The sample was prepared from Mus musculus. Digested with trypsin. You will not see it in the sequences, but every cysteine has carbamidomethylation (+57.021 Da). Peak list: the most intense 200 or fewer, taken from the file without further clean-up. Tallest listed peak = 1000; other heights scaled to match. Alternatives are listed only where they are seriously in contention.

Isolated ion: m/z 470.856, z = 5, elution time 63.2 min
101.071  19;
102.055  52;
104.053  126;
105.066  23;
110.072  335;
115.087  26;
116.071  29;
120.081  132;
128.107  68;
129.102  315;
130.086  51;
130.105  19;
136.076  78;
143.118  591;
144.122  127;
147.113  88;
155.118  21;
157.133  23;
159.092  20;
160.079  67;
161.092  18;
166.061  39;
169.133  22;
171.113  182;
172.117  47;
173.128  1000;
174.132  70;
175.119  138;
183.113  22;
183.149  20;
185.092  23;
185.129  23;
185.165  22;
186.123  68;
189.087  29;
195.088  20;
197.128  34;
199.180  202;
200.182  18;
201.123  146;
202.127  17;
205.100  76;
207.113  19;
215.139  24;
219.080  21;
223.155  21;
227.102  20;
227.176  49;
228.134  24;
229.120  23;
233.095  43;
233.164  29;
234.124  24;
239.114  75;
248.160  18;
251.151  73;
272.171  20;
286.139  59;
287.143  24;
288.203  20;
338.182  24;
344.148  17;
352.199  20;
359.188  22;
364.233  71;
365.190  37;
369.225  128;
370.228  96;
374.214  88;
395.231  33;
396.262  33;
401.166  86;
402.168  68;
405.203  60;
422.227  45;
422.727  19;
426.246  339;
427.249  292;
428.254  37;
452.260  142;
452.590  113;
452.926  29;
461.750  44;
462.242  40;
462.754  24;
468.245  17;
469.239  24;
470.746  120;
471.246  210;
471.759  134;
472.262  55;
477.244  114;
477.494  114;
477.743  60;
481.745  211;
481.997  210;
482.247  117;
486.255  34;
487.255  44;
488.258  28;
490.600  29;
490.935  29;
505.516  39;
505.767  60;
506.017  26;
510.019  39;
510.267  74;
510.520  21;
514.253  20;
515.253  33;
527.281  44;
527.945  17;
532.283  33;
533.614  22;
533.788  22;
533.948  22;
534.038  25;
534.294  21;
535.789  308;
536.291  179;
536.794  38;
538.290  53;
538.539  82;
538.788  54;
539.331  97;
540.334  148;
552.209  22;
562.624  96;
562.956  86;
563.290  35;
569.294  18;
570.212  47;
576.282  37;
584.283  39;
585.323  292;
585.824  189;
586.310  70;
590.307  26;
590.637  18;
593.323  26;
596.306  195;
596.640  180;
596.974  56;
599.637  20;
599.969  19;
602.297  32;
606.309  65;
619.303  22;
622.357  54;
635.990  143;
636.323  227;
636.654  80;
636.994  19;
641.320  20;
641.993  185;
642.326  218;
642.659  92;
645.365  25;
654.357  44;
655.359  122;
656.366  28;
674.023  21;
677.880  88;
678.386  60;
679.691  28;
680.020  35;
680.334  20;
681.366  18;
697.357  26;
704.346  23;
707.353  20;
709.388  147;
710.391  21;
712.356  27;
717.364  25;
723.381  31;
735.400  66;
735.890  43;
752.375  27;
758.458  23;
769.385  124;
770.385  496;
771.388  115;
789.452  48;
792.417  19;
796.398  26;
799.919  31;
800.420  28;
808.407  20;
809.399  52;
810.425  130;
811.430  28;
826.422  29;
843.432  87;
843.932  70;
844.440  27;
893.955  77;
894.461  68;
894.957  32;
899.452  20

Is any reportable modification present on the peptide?
None to report.

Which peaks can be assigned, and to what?
175.119: y1 +R
374.214: y3 +QA
843.432: y7
422.227: y7²⁺
535.789: y9²⁺ +QV
585.323: y10²⁺ +V
677.880: y12²⁺ +GK
452.260: y12³⁺
735.400: y13²⁺ +D
490.600: y13³⁺
799.919: y14²⁺ +E
533.614: y14³⁺
562.624: y15³⁺ +S
893.955: y16²⁺ +T
596.306: y16³⁺
641.993: y17³⁺ +H
679.691: y18³⁺ +I
201.123: b2 +SI
826.422: y7-NH3
527.281: y9-NH3²⁺
183.113: b2-H2O
173.128: a2
352.199: internal IHT
364.233: internal IIH
428.254: internal VQVT
101.071: Q immonium
102.055: E immonium
110.072: H immonium
174.132: a2 isotope
202.127: b2 isotope
422.727: y7²⁺ isotope
452.590: y12³⁺ isotope
452.926: y12³⁺ 2nd isotope
490.935: y13³⁺ isotope
533.948: y14³⁺ isotope
536.291: y9²⁺ isotope
536.794: y9²⁺ 2nd isotope
562.956: y15³⁺ isotope
563.290: y15³⁺ 2nd isotope
585.824: y10²⁺ isotope
596.640: y16³⁺ isotope
596.974: y16³⁺ 2nd isotope
642.326: y17³⁺ isotope
642.659: y17³⁺ 2nd isotope
678.386: y12²⁺ isotope
680.020: y18³⁺ isotope
800.420: y14²⁺ isotope
844.440: y7 isotope
894.461: y16²⁺ isotope
894.957: y16²⁺ 2nd isotope

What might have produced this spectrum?
SIIIHTSEDGKVQVTRPDQAR - 99%
Likely co-fragmented peptide: GIDDLGPPR, charge 2, m/z 470.25; its peaks: b2 171.113, y2 272.171, b3 286.139, y3 369.225, b4 401.166, y4 426.246, b5 514.253, y5 539.331, y6 654.357, y7 769.385